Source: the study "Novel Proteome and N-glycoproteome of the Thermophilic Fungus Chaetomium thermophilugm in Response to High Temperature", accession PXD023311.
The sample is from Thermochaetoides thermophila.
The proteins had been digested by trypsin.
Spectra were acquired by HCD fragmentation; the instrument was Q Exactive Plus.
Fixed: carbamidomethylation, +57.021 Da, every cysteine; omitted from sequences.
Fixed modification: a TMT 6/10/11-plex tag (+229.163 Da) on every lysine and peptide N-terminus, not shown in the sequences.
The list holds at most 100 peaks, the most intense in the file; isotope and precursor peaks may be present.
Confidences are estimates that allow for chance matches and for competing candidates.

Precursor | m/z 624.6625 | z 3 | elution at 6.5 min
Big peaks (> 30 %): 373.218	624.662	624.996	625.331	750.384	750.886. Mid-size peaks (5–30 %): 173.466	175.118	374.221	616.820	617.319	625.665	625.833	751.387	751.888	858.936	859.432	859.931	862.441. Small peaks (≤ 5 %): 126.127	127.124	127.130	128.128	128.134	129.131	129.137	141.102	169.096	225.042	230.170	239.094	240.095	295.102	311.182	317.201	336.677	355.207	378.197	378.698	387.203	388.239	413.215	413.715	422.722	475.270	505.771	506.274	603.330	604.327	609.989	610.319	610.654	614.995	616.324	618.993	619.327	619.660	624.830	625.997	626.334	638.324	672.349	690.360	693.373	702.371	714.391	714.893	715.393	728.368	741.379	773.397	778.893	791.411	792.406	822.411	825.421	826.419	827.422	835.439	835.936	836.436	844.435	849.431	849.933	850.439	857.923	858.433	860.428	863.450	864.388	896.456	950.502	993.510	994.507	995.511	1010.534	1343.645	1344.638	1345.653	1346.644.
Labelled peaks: tag reporter 126.127; tag reporter 127.124; tag reporter 127.130; tag reporter 128.128; tag reporter 128.134; tag reporter 129.131; tag reporter 129.137; internal-AP-CO 141.102; internal-AP 169.096; y1 175.118; tag ion 230.170; b1 317.201; y3-H2O 355.207; y3 373.218; y3 M+1 374.221; b2 388.239; y7-NH3++ 413.215; b3 475.270; y9++ 505.771; y9++ M+1 506.274; b4 603.330; precursor+++ 624.662; precursor+++ M+1 624.996; precursor+++ M+2 625.331; precursor+++ M+3 625.665; internal-PAPTRD 638.324; b5-H2O 672.349; b5 690.360; y6-NH3 728.368; b13-H2O++ 741.379; b13++ 750.384; b13++ M+1 750.886; b13++ M+2 751.387; b13++ M+3 751.888; b6-H2O 773.397; b6 791.411; y7-NH3 825.421; y7-NH3 M+1 826.419; y7-NH3 M+2 827.422; b7-H2O 844.435; b15++ 849.431; b15++ M+1 849.933; b15++ M+2 850.439; b7 862.441; b7 M+1 863.450; y8-NH3 896.456; y9-NH3 993.510; y9-NH3 M+1 994.507; y9-NH3 M+2 995.511; y9 1010.534
Possible peptides:
1) SASQSTAPAPTRDPTR (almost certain, 99%)
PTMs: only the fixed ones
Elemental formula: C74[13C]4H131N24[15N]O28
Monoisotopic mass: 1870.9700 Da
Matched intensity: 77%
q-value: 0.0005
Taxon: Chaetomium thermophilum